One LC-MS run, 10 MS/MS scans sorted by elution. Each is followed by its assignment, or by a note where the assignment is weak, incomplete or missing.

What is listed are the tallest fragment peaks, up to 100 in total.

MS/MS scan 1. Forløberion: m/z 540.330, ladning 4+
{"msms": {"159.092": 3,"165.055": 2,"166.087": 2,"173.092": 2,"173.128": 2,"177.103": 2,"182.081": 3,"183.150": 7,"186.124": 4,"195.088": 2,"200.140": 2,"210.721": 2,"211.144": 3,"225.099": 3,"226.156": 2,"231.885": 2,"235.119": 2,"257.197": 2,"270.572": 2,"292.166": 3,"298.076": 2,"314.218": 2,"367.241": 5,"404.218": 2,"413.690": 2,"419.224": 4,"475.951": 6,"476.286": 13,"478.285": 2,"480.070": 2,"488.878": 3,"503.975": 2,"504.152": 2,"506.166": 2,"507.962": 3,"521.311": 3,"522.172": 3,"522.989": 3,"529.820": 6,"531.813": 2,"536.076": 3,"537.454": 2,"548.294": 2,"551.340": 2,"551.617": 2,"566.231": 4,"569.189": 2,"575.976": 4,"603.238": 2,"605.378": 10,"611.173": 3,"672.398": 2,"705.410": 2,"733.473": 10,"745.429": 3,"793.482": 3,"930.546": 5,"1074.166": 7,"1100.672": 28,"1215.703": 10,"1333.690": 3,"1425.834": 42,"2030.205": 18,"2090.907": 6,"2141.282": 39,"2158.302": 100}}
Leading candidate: KGKKYKPLDLRPKKTRAM - fairly high
Theoretical neutral mass: 2157.2932 Da; Observed mass: 2157.291 Da
Peak labels:
* 186.12 = b2
* 314.22 = b3
* 367.24 = b6++
* 475.95 = y12+++
* 521.31 = b9-NH3++
* 529.82 = b9++
* 536.08 = precursor-NH3++++
* 605.38 = b5
* 733.47 = b6
* 1100.67 = y9
* 1215.70 = y10
* 1425.83 = y12
* 2030.21 = y17
* 2158.30 = precursor

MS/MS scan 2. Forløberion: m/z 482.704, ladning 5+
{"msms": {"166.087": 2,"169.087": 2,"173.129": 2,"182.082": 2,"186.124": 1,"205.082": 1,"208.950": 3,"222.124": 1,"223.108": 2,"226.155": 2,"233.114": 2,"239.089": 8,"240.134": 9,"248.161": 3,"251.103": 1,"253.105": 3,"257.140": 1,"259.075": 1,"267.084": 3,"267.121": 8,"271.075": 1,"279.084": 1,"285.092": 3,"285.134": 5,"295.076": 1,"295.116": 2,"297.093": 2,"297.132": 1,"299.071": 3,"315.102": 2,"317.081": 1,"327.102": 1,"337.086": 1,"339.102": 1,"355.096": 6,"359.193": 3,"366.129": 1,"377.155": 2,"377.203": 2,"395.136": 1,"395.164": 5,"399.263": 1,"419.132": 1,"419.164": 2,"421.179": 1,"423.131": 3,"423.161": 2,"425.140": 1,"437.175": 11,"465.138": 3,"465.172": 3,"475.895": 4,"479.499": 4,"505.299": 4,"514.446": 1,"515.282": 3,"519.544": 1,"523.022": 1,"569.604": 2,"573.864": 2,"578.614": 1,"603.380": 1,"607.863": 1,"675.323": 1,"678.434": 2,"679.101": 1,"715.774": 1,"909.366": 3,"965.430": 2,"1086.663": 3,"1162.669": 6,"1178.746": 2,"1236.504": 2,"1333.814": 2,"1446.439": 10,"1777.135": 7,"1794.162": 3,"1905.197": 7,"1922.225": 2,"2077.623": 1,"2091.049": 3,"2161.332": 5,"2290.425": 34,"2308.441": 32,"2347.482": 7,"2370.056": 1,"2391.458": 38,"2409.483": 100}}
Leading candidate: SGKKRRKLLQQIRLAQKEKT - fairly high
Theoretical neutral mass: 2408.4816 Da; Observed mass: 2408.484 Da
Peak labels:
* 248.16 = y2
* 359.19 = y3-H2O
* 377.20 = y3
* 399.26 = b10+++
* 505.30 = y4
* 607.86 = y10++
* 678.43 = b17+++
* 1086.66 = y9
* 1178.75 = b10-NH3
* 1777.14 = b15
* 1905.20 = b16
* 2290.43 = b19
* 2409.48 = precursor

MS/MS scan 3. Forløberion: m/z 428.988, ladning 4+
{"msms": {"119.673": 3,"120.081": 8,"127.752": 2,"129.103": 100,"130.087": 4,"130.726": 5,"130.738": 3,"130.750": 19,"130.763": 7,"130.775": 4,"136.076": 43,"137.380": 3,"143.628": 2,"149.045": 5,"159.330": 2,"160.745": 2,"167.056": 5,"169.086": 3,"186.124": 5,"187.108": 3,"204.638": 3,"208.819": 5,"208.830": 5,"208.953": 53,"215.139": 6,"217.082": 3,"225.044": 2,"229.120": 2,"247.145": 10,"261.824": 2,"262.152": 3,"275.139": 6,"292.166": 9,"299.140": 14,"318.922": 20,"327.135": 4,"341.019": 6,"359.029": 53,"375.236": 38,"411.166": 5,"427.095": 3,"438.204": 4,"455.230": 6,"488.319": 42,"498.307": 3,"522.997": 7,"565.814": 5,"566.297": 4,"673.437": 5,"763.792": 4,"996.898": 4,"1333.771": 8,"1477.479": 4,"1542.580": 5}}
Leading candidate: KYYKVDENGKISRL - fairly high
Theoretical neutral mass: 1711.9257 Da; Observed mass: 1711.923 Da
Peak labels:
* 136.08 = immonium Y
* 275.14 = b2-NH3
* 292.17 = b2
* 375.24 = y3
* 438.20 = b3-NH3
* 455.23 = b3
* 488.32 = y4
* 565.81 = y10++
* 566.30 = b4-NH3
* 673.44 = y6

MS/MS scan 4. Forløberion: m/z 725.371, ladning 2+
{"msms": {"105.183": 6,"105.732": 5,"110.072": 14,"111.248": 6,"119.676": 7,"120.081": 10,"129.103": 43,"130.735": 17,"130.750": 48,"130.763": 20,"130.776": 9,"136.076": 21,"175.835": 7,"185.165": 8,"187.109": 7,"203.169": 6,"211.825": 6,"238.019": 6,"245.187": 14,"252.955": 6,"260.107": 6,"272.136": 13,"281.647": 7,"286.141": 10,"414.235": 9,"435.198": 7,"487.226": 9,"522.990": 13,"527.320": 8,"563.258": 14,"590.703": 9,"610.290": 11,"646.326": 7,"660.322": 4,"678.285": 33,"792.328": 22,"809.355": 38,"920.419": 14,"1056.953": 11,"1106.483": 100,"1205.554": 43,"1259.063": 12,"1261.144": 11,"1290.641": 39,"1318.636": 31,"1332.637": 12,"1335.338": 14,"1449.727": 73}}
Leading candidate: RDYQDNKADVIL - high
Theoretical neutral mass: 1448.7260 Da; Observed mass: 1448.727 Da
Peak labels:
* 136.08 = immonium Y
* 245.19 = y2
* 272.14 = b2
* 286.14 = internal-ADV
* 414.24 = internal-KADV
* 435.20 = b3
* 487.23 = b8-H2O++
* 563.26 = b4
* 678.29 = b5
* 792.33 = b6
* 920.42 = b7
* 1106.48 = b9
* 1205.55 = b10
* 1290.64 = a11
* 1318.64 = b11
* 1449.73 = precursor

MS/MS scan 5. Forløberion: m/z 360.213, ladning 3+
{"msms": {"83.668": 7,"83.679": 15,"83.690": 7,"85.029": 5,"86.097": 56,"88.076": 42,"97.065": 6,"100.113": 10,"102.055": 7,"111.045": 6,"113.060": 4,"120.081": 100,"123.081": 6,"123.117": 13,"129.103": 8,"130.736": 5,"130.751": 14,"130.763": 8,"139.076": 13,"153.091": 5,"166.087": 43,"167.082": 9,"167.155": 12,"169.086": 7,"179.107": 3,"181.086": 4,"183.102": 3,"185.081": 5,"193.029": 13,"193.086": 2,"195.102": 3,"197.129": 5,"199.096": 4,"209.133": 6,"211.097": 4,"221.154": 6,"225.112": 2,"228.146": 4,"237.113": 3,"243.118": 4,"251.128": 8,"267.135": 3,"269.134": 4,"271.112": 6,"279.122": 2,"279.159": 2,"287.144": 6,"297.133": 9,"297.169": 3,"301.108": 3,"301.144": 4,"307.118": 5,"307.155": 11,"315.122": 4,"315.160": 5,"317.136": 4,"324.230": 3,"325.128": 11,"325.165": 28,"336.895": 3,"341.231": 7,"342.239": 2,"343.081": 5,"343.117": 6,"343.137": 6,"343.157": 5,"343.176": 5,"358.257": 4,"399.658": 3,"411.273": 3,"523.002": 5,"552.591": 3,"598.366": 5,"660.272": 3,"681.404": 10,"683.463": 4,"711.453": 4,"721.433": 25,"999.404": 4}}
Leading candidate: RALKEITTF - high
Theoretical neutral mass: 1077.6182 Da; Observed mass: 1077.617 Da
Peak labels:
* 86.10 = immonium L/I
* 102.06 = immonium E
* 120.08 = immonium F
* 166.09 = y1
* 228.15 = b2
* 267.14 = y2
* 341.23 = b3
* 598.37 = b5
* 683.46 = a6
* 711.45 = b6

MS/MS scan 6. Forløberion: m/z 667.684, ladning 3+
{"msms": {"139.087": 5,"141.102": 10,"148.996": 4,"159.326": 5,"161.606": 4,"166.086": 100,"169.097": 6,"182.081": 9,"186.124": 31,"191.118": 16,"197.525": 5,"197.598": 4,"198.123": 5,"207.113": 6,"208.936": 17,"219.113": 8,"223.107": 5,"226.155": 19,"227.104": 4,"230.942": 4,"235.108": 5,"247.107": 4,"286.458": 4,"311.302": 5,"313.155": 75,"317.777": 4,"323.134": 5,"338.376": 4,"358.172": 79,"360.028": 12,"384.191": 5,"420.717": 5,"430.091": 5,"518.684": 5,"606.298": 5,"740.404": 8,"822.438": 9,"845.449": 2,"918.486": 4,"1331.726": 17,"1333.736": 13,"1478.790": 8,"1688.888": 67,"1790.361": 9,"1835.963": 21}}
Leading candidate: GKGDPKKPRGKMSSYAFF - fairly high
Theoretical neutral mass: 2000.0302 Da; Observed mass: 2000.030 Da
Peak labels:
* 166.09 = y1
* 169.10 = b2-NH3
* 186.12 = b2
* 207.11 = internal-YA-CO
* 219.11 = b5-H2O++
* 226.16 = internal-PK
* 235.11 = internal-YA
* 313.16 = y2
* 358.17 = b4
* 384.19 = y3
* 822.44 = y14++
* 918.49 = b17++
* 1688.89 = b16
* 1835.96 = b17

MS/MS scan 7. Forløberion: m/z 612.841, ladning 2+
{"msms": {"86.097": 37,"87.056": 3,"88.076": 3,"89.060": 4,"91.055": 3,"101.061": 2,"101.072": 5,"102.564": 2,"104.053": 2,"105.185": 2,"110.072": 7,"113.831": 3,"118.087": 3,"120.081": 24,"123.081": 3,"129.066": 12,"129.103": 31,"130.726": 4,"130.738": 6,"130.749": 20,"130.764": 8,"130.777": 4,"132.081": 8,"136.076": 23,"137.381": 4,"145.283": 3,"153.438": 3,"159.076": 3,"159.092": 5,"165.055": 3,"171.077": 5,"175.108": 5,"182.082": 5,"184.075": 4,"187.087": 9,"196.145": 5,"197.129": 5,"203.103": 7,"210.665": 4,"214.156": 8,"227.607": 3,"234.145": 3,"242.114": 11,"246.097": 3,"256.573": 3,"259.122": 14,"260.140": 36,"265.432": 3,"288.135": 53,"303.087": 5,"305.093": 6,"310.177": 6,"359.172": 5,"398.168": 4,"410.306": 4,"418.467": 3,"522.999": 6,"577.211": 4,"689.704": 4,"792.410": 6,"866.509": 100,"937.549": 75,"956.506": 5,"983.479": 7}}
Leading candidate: TWAPERPLVGV - medium
Observed mass: 1223.667 Da
Peak labels:
* 86.10 = immonium L/I
* 118.09 = y1
* 159.09 = immonium W
* 175.11 = y2
* 260.14 = a2
* 288.14 = b2
* 359.17 = b3
* 866.51 = y8
* 937.55 = y9

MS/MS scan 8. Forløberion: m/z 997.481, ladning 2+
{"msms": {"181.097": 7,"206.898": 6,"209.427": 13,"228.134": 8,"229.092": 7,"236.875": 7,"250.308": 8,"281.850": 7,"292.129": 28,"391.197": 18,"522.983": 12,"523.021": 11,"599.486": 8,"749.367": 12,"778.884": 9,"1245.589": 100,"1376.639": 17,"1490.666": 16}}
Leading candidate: YQVLNMPNLNADQRNGF - fairly high
Theoretical neutral mass: 1992.9476 Da; Observed mass: 1992.947 Da
Peak labels:
* 228.13 = internal-QV
* 292.13 = b2
* 391.20 = b3
* 749.37 = b6
* 1245.59 = y11
* 1376.64 = y12
* 1490.67 = y13

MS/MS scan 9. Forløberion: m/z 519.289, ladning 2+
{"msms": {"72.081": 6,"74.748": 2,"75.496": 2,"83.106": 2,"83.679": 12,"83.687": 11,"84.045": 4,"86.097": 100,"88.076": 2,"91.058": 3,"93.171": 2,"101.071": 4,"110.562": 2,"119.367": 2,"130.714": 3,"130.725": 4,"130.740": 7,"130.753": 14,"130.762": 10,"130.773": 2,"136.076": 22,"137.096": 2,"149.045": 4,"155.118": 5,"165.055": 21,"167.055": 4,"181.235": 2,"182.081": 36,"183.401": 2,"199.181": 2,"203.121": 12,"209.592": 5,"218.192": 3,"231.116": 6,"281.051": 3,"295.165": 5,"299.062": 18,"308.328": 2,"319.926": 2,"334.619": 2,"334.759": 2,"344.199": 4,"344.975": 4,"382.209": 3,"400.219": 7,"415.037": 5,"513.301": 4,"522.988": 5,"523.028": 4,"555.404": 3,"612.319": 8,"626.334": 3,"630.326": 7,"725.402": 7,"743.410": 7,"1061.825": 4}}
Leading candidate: VMLGTQLLY - high
Theoretical neutral mass: 1036.5627 Da; Observed mass: 1036.563 Da
Peak labels:
* 72.08 = immonium V
* 84.05 = immonium Q-NH3
* 86.10 = immonium L/I
* 101.07 = immonium Q
* 136.08 = immonium Y
* 182.08 = y1
* 203.12 = a2
* 231.12 = b2
* 295.17 = y2
* 344.20 = b3
* 400.22 = internal-LGTQ
* 612.32 = b6-H2O
* 630.33 = b6
* 725.40 = b7-H2O
* 743.41 = b7

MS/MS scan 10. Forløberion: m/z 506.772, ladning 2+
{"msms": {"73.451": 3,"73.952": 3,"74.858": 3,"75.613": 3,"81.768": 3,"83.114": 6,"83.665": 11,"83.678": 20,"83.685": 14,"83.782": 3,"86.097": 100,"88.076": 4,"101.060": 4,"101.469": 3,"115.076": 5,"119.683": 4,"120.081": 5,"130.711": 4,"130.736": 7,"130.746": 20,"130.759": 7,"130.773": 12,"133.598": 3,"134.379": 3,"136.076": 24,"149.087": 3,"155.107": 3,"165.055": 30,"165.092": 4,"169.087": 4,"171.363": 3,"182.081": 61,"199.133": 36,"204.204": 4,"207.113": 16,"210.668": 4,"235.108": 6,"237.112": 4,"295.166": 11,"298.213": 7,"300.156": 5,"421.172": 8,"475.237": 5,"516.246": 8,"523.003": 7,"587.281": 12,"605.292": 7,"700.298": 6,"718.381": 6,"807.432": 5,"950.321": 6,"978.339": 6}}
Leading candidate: SFGELALIY - high
Theoretical neutral mass: 1011.5277 Da; Observed mass: 1011.529 Da
Peak labels:
* 86.10 = immonium L/I
* 120.08 = immonium F
* 136.08 = immonium Y
* 182.08 = y1
* 207.11 = a2
* 235.11 = b2
* 295.17 = y2
* 298.21 = internal-LAL
* 300.16 = internal-GEL
* 421.17 = b4
* 516.25 = b5-H2O
* 587.28 = b6-H2O
* 605.29 = b6
* 718.38 = b7

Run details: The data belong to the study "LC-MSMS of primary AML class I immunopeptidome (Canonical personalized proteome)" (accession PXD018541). In terms of species, the sample is from Homo sapiens. The study sought tumor-specific antigens for an anti-leukemia vaccine by deep profiling of MHC class I-presented peptides from primary acute myeloid leukemia samples of 19 patients. Immunopeptidomes were searched against personalized canonical proteomes derived from each patient's RNA sequencing. One patient sample was expanded as a xenograft tumor in immunodeficient mice. Note that the peptides were measured with no protease digestion. The mass spectrometer used for acquisition was Q Exactive HF.